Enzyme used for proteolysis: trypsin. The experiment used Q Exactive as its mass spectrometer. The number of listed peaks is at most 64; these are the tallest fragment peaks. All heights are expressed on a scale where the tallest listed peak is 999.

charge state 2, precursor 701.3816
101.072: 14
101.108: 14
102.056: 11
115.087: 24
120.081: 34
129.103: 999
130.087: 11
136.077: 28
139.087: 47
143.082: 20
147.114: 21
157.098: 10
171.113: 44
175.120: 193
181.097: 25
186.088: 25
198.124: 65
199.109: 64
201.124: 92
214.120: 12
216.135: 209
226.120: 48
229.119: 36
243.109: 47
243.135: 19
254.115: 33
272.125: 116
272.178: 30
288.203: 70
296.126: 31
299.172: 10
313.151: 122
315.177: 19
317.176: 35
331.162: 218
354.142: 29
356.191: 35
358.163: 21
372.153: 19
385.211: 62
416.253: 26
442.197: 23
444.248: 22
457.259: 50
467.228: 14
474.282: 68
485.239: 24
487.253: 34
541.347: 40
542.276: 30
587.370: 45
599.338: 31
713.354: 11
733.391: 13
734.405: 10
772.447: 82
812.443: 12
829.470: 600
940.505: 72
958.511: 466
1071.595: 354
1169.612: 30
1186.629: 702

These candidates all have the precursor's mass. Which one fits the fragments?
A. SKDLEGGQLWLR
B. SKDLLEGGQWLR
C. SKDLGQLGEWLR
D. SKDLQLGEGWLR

It is A, SKDLEGGQLWLR. Count the b and y ions that match: 12 for A, 9 for B, 9 for C and 9 for D.

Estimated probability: 0.99
Annotation: 101.07 = immonium Q, 101.11 = immonium K, 102.06 = immonium E, 175.12 = y1+, 186.09 = int(GQ), 198.12 = b2-H2O+, 199.11 = b2-NH3+, 201.12 = int(DL-CO), 216.14 = b2+, 229.12 = int(DL), 243.11 = int(GGQ), 243.14 = int(LE), 288.20 = y2+, 299.17 = int(GQL), 313.15 = b3-H2O+, 331.16 = b3+, 356.19 = int(GGQL), 358.16 = int(DLE), 372.15 = int(EGGQ), 416.25 = a4+, 444.25 = b4+, 457.26 = y3-NH3+, 474.28 = y3+, 587.37 = y4+, 772.45 = y6+, 812.44 = y7-NH3+, 829.47 = y7+, 940.51 = y8-H2O+, 958.51 = y8+, 1071.60 = y9+, 1186.63 = y10+